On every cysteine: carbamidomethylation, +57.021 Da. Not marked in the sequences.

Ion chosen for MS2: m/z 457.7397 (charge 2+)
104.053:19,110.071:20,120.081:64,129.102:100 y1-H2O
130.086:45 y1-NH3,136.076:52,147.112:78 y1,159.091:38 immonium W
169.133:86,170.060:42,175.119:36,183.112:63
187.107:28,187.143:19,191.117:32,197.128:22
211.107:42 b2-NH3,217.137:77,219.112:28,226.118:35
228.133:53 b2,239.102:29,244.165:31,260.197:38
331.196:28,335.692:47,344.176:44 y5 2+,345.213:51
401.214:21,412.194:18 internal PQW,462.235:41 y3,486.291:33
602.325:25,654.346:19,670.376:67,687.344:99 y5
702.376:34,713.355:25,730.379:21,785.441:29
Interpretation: LNPQWEK - 0.65

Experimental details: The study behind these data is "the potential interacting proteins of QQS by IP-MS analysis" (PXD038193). The sample comes from Arabidopsis thaliana. Sample conditions: material: anthers; time: flower stage 12-15; genotype: QQS overexpression (35S:QQS-Flag); extract: anti-FLAG immunoprecipitation. Enzyme: trypsin. The instrument was LTQ, and the fragmentation method was HCD.